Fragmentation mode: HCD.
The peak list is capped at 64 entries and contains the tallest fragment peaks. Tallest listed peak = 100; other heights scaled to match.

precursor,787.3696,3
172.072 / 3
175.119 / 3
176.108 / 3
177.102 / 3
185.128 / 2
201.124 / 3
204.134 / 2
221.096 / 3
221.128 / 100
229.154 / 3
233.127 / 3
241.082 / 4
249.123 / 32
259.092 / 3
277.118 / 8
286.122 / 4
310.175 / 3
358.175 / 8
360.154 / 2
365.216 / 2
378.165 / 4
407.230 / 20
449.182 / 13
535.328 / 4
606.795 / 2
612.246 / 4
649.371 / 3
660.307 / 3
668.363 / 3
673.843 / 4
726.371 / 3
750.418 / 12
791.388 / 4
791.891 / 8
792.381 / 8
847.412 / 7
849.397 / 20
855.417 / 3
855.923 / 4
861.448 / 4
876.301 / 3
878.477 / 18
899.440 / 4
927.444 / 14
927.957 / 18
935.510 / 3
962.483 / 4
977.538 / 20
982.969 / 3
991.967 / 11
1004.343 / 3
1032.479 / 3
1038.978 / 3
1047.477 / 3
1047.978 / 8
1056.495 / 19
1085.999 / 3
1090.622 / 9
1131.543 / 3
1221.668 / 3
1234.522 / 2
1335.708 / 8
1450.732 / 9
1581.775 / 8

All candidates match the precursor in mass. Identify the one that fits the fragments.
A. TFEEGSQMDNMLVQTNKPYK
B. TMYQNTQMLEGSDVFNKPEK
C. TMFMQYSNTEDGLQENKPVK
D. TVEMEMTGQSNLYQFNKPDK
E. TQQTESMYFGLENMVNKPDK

A, that is, TFEEGSQMDNMLVQTNKPYK. b and y ion matches: 20 for A, 1 for B, 0 for C, 1 for D and 1 for E.

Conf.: very high, 99%
Fragment ions:
m/z 221.13: a2
m/z 249.12: b2
m/z 407.23: y3
m/z 977.54: y8
m/z 1056.50: y18^2+
m/z 878.48: y7
m/z 927.44: y16^2+
m/z 750.42: y6
m/z 991.97: y17^2+
m/z 1090.62: y9
m/z 1450.73: y12
m/z 277.12: int(FE)
m/z 1335.71: y11
m/z 1047.98: y18-NH3^2+
m/z 1581.78: y13
m/z 791.39: y13^2+
m/z 861.45: y7-NH3
m/z 855.92: y14^2+ M+1
m/z 378.17: b3
m/z 535.33: y4
m/z 241.08: int(EE-H2O)
m/z 982.97: y17-H2O^2+
m/z 855.42: y14^2+
m/z 259.09: int(EE)
m/z 668.36: y11^2+
m/z 1047.48: y18-H2O^2+
m/z 1221.67: y10
m/z 310.18: y2
m/z 649.37: y5
m/z 360.15: b3-H2O